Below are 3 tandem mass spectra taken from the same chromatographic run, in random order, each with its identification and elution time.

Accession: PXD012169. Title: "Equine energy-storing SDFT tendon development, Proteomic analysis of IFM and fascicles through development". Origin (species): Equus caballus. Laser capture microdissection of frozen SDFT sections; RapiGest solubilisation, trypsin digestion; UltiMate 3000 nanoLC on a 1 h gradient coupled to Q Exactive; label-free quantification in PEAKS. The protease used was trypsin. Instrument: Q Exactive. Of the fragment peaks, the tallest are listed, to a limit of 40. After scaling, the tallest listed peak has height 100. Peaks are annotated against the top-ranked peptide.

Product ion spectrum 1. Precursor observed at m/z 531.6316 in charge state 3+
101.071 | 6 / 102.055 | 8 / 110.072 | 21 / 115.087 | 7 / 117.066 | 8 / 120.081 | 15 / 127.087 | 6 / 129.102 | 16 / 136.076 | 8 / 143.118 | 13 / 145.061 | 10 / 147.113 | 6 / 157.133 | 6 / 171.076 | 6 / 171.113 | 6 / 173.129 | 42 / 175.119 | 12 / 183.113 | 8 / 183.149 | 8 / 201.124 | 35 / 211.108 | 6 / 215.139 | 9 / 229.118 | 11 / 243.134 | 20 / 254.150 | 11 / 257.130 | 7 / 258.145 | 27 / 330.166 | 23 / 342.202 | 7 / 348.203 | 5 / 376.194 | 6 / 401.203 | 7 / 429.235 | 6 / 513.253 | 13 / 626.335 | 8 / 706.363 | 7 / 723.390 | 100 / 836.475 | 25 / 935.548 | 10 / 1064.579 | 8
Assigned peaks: immonium E = 102.055, immonium H = 110.072, a2+ = 117.066, int GL-CO = 143.118, b2+ = 145.061, int GL = 171.113, int SL-CO = 173.129, y1+ = 175.119, int SL-H2O = 183.113, int SL = 201.124, int EV-H2O = 211.108, int LE-CO = 215.139, int EV = 229.118, int LE = 243.134, y4++ = 257.130, b3+ = 258.145, int SLE = 330.166, int LEV = 342.202, int PLH = 348.203, y3+ = 376.194, int ASLE = 401.203, int SLEV = 429.235, y4+ = 513.253, y5+ = 626.335, y6-NH3+ = 706.363, y6+ = 723.390, y7+ = 836.475, y8+ = 935.548, y9+ = 1064.579
Best candidate: SGLASLEVLPLHNSR
Certainty: confident, 99%
RT (min): 24.4

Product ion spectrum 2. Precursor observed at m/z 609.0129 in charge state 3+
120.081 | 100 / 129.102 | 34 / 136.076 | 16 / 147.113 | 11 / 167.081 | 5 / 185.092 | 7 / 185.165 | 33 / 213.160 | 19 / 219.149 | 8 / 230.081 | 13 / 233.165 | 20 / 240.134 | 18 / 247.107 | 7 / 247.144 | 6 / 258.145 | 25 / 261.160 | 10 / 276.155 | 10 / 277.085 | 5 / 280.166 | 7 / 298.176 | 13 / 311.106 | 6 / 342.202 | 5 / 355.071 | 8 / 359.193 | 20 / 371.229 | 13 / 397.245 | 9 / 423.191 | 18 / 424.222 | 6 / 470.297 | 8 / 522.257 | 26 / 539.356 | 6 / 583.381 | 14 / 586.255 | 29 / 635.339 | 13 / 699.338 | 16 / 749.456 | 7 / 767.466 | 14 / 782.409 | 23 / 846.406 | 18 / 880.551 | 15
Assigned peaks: immonium F = 120.081, y1-H2O+ = 129.102, immonium Y = 136.076, y1+ = 147.113, int PS-H2O = 167.081, int PS = 185.092, a2+ = 185.165, b2+ = 213.160, int VF-CO = 219.149, int FL-CO = 233.165, int VF = 247.144, y2-H2O+ = 258.145, int FL = 261.160, y2+ = 276.155, int M[Oxidation]E = 277.085, int LPS-H2O = 280.166, int LPS = 298.176, int YM[Oxidation] = 311.106, b3+ = 342.202, y3-CH4SO+ = 359.193, int LEK = 371.229, int PSLV = 397.245, y3+ = 423.191, int FLY = 424.222, b4+ = 470.297, y4-CH4SO+ = 522.257, b5+ = 583.381, y4+ = 586.255, y5-CH4SO+ = 635.339, y5+ = 699.338, b7-H2O+ = 749.456, b7+ = 767.466, y6-CH4SO+ = 782.409, y6+ = 846.406, b8+ = 880.551
Best candidate: VLEKLPSLVFLYM[Oxidation]EK
Certainty: confident, 99%
RT (min): 28.4

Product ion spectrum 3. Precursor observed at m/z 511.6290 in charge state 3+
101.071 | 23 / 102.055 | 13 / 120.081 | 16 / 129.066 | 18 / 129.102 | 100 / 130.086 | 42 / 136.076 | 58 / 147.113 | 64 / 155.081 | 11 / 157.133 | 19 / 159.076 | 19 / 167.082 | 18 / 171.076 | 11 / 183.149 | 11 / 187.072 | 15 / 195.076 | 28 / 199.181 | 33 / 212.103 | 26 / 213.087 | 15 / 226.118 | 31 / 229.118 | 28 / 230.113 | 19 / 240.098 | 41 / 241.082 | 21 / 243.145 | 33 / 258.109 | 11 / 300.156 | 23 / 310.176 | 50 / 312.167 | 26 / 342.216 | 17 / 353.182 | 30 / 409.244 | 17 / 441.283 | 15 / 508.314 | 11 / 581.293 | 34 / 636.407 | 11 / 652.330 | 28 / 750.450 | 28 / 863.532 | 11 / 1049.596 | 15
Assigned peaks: a1+ = 101.071, immonium E = 102.055, y1-H2O+ = 129.102, y1-NH3+ = 130.086, immonium Y = 136.076, y1+ = 147.113, int DA-CO = 159.076, int DA = 187.072, int ID = 229.118, a2+ = 230.113, b2-H2O+ = 240.098, b2-NH3+ = 241.082, int NK = 243.145, b2+ = 258.109, int IDA = 300.156, y2+ = 310.176, int NKV = 342.216, b3-H2O+ = 353.182, y3+ = 409.244, int NKVV = 441.283, y4+ = 508.314, b5-H2O+ = 581.293, y5+ = 636.407, b6-H2O+ = 652.330, y6+ = 750.450, y7+ = 863.532, y9+ = 1049.596
Best candidate: QEIIDAINKVVYK
Certainty: confident, 99%
RT (min): 24.6